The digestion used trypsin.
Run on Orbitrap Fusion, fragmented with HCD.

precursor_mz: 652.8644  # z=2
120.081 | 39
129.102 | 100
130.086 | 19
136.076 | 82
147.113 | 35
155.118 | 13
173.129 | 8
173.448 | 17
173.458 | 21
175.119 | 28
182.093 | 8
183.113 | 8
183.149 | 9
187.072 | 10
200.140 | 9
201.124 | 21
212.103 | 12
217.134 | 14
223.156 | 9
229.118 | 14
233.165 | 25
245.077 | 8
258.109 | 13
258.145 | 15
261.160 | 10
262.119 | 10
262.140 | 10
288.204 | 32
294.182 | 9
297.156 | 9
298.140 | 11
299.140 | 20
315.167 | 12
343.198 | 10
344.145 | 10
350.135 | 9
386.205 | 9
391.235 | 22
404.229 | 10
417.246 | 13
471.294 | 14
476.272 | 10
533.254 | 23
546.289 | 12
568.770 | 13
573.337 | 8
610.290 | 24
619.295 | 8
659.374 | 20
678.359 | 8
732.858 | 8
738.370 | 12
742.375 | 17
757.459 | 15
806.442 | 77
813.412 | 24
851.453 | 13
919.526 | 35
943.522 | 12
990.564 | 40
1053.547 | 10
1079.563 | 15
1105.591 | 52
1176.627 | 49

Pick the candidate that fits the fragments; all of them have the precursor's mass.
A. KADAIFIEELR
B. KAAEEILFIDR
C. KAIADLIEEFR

A, which is KADAIFIEELR.

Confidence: high, 99%
Ions assigned: {"175.119": "y1", "288.204": "y2", "417.246": "y3", "546.289": "y4", "659.374": "y5", "806.442": "y6", "919.526": "y7", "990.564": "y8", "1105.591": "y9", "1176.627": "y10", "200.140": "b2", "315.167": "b3", "386.205": "b4", "183.113": "b2-NH3", "297.156": "b3-H2O", "298.140": "b3-NH3", "258.109": "internal-ADA", "120.081": "Imm-F"}